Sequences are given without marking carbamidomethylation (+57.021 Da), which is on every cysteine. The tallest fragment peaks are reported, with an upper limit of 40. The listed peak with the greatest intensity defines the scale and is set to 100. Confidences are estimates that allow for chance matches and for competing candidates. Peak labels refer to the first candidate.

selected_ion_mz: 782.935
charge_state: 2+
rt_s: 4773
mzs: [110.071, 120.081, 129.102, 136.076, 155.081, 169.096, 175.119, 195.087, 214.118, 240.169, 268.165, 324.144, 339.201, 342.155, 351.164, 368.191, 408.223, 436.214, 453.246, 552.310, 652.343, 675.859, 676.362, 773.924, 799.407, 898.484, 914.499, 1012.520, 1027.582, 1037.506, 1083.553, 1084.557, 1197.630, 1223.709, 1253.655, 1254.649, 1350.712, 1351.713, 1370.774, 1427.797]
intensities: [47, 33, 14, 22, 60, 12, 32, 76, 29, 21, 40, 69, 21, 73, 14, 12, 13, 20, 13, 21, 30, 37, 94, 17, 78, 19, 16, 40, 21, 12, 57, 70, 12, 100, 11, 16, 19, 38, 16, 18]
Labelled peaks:
mz,ion
110.071,imm(H)
120.081,imm(F)
175.119,y(1)
195.087,b(2)
324.144,b(3)-H2O
342.155,b(3)
773.924,parent-H2O^2+
914.499,y(8)
1027.582,y(9)
1223.709,y(11)
1370.774,y(12)
1427.797,y(13)
Peptide matches:
1) HGFPVLNEVAQVVR (90%)
Modified residues: none | Formula: C71H113N21O19 | Explained intensity: 38% | Bonds covered: 6 of 13 | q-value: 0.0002 | Order not fixed by the main ion series: P4-V5, N7-V13

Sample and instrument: The digesting enzyme was trypsin. Mass spectrometer: Q Exactive HF-X. Fragmentation method: HCD.